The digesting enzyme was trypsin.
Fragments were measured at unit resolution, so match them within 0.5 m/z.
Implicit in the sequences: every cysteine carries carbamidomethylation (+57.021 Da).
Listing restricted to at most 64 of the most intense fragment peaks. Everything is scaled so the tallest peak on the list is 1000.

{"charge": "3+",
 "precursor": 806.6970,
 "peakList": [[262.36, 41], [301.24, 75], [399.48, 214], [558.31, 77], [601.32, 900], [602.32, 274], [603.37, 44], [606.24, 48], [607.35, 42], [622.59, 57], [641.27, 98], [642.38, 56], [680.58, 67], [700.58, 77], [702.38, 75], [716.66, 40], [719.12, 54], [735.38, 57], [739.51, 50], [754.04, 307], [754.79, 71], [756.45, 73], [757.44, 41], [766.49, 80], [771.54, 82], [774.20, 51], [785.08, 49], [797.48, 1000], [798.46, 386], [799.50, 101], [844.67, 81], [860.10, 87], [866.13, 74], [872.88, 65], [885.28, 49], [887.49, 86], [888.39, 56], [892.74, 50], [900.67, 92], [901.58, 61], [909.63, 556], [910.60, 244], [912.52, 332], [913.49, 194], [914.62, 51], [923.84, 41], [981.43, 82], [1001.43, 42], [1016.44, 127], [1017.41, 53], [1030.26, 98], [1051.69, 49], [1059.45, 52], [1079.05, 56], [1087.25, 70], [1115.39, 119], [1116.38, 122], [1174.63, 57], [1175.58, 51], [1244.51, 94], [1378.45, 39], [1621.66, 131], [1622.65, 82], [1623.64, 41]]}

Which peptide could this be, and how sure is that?
DKDPNADMEVEDFDPVPEISR
Match confidence: secure

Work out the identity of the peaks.
301.24 y5 2+; 399.48 y7 2+; 558.31 b10 2+; 601.32 y5; 602.32 y5 iso1; 641.27 b6; 680.58 b12 2+; 754.04 b13 2+; 756.45 b7; 766.49 y13 2+; 797.48 y7; 798.46 y7 iso1; 860.10 b15 2+; 887.49 b8; 888.39 b8 iso1; 900.67 b16-H2O 2+; 909.63 b16 2+; 912.52 y8; 913.49 y8 iso1; 1016.44 b9; 1017.41 b9 iso1; 1030.26 y18 2+; 1059.45 y9; 1115.39 b10; 1174.63 y10; 1175.58 y10 iso1; 1244.51 b11; 1621.66 b14; 1622.65 b14 iso1

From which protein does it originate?
vesicle-fusing ATPase (CGI_10015152, K1PVA1), residues 711 to 731; it is shared, with other genes numbering 4.